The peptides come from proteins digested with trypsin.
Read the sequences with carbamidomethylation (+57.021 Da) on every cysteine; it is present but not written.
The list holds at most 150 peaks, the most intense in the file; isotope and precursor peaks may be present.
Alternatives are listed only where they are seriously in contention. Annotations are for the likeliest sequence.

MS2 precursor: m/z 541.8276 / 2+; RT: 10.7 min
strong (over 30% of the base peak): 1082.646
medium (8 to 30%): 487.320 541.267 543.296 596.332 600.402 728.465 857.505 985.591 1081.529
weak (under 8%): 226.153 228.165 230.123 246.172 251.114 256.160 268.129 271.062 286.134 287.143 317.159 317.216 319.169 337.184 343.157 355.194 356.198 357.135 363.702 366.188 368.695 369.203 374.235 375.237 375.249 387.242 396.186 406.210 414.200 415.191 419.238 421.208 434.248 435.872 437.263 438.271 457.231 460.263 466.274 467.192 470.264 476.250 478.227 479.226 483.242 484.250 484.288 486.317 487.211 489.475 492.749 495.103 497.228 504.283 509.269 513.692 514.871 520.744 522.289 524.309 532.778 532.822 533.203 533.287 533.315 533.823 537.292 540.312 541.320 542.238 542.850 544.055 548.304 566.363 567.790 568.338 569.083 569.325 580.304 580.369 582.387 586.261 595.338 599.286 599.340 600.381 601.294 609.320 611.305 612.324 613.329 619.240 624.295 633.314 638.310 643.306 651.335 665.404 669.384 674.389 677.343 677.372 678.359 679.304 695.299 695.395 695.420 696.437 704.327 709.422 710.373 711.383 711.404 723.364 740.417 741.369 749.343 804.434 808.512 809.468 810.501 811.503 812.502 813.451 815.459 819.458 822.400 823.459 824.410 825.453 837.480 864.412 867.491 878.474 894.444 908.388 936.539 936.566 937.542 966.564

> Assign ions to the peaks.
b2 at 226.15, b3-H2O at 337.18, b3 at 355.19, b9-NH3++ at 460.26, b4 at 483.24, y9-H2O++ at 484.29, y5 at 487.32, parent-H2O++ at 532.82, parent-NH3++ at 533.32, a5 at 568.34, b5 at 596.33, y6 at 600.40, b6 at 695.40, y7 at 728.47, b8 at 823.46, y8 at 857.51, b9 at 936.54, b9 iso1 at 937.54, y9 at 985.59, parent at 1082.65

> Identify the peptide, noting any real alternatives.
PKEQLVGAIK
Probability correct: 99%
Next best: n/a

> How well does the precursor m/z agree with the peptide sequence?
We calculate m/z 541.8320, so the error is -8.2 ppm.

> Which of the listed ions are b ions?
b2, b3, b4, b5, b6, b8 and b9.

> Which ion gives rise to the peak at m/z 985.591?
m/z 985.591 represents y9, namely the last 9 residues (KEQLVGAIK), charge 1+.